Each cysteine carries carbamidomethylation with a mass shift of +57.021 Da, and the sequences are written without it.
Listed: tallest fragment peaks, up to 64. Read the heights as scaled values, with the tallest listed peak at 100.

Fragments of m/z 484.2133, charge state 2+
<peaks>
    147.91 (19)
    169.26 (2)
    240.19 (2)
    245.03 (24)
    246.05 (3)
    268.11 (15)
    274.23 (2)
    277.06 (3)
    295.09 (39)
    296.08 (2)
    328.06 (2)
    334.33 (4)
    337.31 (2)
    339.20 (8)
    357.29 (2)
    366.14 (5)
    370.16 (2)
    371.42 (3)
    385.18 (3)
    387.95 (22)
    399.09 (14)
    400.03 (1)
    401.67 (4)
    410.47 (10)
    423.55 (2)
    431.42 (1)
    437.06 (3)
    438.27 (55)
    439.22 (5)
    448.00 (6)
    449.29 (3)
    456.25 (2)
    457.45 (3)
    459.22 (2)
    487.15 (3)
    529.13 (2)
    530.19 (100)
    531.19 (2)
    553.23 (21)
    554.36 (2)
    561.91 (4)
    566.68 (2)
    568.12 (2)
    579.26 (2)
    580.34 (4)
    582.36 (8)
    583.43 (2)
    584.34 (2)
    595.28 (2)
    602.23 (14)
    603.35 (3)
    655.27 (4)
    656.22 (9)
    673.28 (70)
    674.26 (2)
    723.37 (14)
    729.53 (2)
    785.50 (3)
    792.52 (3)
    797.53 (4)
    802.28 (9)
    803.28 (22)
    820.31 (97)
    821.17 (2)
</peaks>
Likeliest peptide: CINVDAFE [almost certain]
Modified residues: only the fixed ones
Molecular formula: C41H62N10O15S
Mass error: +0.4 ppm
Share of listed intensity explained: 48%
Backbone bonds with an ion: 5 of 7
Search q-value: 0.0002
Species: Schizosaccharomyces pombe
Precursor neutral mass: 966.412 Da
Residues the ladder does not order: C1-N3
Labelled peaks:
- 147.91: y1
- 277.06: y2-H2O
- 295.09: y2
- 366.14: y3
- 387.95: b3
- 487.15: b4
- 580.34: y5
- 602.23: b5
- 603.35: b5 13C
- 655.27: b6-H2O
- 656.22: b6-NH3
- 673.28: b6
- 674.26: b6 13C
- 802.28: b7-H2O
- 803.28: b7-NH3
- 820.31: b7
- 821.17: b7 13C

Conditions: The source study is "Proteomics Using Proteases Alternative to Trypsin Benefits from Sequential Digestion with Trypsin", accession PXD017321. Sample origin: Schizosaccharomyces pombe OY26. Recorded for this sample: strain: oy26; material: whole cell lysate; extract: in-gel digest with GluC. The sample was digested using Glu-C. Data were collected with CID fragmentation on LTQ Orbitrap Elite. Low-resolution MS/MS; allow 0.5 m/z on fragment masses.